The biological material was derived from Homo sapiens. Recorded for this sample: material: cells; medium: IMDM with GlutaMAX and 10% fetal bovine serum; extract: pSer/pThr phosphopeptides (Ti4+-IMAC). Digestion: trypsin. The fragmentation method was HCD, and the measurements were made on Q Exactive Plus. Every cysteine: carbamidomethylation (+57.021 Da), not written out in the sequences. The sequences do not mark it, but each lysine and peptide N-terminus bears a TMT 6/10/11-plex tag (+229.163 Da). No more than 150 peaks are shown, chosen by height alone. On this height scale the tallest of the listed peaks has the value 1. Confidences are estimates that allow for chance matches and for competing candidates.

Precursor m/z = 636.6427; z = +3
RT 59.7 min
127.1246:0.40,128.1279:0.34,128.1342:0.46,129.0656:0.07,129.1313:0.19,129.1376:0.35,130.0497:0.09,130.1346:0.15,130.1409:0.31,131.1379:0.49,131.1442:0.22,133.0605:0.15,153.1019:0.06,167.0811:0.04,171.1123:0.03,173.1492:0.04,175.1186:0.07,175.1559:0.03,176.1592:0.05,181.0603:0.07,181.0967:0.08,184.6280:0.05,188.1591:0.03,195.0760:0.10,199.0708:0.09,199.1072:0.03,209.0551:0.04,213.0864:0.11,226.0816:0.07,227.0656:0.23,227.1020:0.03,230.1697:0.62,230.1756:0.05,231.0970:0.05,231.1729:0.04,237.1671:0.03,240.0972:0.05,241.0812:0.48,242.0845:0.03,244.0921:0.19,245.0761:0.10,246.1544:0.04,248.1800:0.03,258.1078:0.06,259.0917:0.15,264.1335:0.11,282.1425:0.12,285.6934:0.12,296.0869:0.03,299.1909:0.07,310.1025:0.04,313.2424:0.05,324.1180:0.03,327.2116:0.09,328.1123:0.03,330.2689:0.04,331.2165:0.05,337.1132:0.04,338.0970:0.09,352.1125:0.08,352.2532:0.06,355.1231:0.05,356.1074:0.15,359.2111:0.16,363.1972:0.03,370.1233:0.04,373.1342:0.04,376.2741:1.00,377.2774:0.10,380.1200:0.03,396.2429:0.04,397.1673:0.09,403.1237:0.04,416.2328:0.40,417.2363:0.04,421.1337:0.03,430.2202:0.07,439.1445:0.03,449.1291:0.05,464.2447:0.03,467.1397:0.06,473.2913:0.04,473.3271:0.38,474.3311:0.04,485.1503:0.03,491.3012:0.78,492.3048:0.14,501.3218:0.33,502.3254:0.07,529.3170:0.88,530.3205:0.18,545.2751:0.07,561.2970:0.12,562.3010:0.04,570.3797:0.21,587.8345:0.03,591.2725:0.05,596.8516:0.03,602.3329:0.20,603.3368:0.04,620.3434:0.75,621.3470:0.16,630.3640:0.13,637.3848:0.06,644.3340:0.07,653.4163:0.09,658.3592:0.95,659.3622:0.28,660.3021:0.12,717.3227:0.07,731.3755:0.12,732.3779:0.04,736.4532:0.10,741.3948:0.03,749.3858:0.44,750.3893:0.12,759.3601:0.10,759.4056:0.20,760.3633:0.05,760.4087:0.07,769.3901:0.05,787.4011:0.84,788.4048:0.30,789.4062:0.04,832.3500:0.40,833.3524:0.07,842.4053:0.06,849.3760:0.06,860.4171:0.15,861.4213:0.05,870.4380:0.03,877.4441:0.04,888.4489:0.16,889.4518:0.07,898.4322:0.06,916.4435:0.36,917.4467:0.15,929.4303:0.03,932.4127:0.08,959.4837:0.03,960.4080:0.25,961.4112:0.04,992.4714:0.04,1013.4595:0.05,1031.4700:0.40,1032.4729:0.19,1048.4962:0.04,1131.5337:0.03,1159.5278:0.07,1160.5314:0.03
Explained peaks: 376.27: y1 +K, 491.30: y2 +D, 246.15: y2 2+, 620.34: y3 +E, 749.39: y4 +E, 877.44: y5 +Q, 992.47: y6 +D, 359.21: b1 +E, 416.23: b2 +G, 529.32: b3 +I, 658.36: b4 +E, 787.40: b5 +E, 916.44: b6 +E, 1031.47: b7 +D, 1159.53: b8 +Q, 473.29: y2-H2O, 602.33: y3-H2O, 731.38: y4-H2O, 860.42: y5-NH3, 430.22: y5-H2O 2+, 769.39: b5-H2O, 898.43: b6-H2O, 1013.46: b7-H2O, 331.22: a1, 501.32: a3, 630.36: a4, 759.41: a5, 888.45: a6, 1131.53: a8, 171.11: int(GI), 227.07: int(ED-H2O), 231.10: int(EE-CO), 240.10: int(QE-H2O), 241.08: int(EE-H2O), 244.09: int(DQ), 245.08: int(ED), 258.11: int(QE), 259.09: int(EE), 355.12: int(EDQ-H2O), 373.13: int(EDQ), 230.17: intact tag, 127.12: reporter, 128.13: reporter, 128.13: reporter, 129.13: reporter, 129.14: reporter, 130.13: reporter, 130.14: reporter, 131.14: reporter, 131.14: reporter, 231.17: intact tag M+1, 242.08: int(EE-H2O) M+1, 377.28: y1 M+1, 417.24: b2 M+1, 492.30: y2 M+1, 502.33: a3 M+1, 530.32: b3 M+1, 603.34: y3-H2O M+1, 621.35: y3 M+1, 659.36: b4 M+1, 732.38: y4-H2O M+1, 750.39: y4 M+1, 760.41: a5 M+1, 788.40: b5 M+1, 789.41: b5 M+2, 861.42: y5-NH3 M+1, 889.45: a6 M+1, 917.45: b6 M+1, 1032.47: b7 M+1, 1160.53: b8 M+1
Proposed sequence: EGIEEEDQEEDK (confidence 0.99)
Calculated monoisotopic mass: 1906.9049 Da
Error: +0.7 ppm
Share of listed intensity explained: 73%
Backbone bonds with an ion: 11 of 11
From protein: Ribosomal biogenesis protein LAS1L (LAS1L, Q9Y4W2)
Location: 204-215
Measured neutral mass: 1906.906 Da
Order not fixed by the main ion series: none